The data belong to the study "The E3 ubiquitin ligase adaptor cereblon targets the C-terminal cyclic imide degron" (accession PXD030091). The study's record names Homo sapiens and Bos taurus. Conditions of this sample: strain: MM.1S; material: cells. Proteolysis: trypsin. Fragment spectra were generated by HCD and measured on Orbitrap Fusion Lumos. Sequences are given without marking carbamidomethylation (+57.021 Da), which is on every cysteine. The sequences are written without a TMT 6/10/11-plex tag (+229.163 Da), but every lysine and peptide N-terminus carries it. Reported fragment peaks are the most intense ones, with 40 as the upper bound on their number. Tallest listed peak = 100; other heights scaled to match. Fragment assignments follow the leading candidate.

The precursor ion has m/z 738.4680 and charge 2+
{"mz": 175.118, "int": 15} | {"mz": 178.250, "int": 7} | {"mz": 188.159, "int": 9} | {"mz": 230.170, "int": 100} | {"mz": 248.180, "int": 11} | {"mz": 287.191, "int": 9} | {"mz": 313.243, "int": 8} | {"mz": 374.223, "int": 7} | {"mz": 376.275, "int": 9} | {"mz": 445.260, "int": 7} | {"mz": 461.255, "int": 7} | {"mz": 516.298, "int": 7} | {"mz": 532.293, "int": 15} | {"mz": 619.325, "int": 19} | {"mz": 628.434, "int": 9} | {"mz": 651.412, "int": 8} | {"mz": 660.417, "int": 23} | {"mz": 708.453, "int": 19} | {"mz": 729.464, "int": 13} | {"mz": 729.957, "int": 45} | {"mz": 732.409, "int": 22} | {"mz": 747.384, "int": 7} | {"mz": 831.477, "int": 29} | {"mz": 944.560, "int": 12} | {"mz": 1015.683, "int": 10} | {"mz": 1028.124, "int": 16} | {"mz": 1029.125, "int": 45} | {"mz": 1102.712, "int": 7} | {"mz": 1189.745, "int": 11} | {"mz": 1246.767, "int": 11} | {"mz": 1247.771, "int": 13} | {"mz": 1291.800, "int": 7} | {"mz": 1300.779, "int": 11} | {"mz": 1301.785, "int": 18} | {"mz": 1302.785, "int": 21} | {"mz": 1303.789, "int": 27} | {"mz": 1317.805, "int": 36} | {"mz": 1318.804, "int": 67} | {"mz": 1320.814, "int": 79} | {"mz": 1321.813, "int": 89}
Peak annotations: y1 +R at 175.12 | y7 at 1015.68 | y8 +S at 1102.71 | y9 +S at 1189.75 | b1 +G at 287.19 | b2 +S at 374.22 | b3 +S at 461.26 | b4 +A at 532.29 | b5 +S at 619.33 | b6 +L at 732.41 | b7 +V at 831.48 | b8 +L at 944.56 | b9^2+ +K at 651.41 | y3-17 at 628.43 | prec-18^2+ at 729.46 | prec-17^2+ at 729.96 | cleaved tag at 230.17
Candidate sequences:
#1 GSSASLVLKR (0.99)
Mods: only the fixed ones | Elemental formula: C59[13C]8H120N16[15N]2O18 | Calculated monoisotopic mass: 1474.9237 Da | Precursor error: -1.5 ppm | Explained intensity: 38% | Bonds covered: 9 of 9 | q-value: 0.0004 | Source protein: Solute carrier family 25 member 3 (SLC25A3, Q00325) | Protein positions: 296-305 | Species: Homo sapiens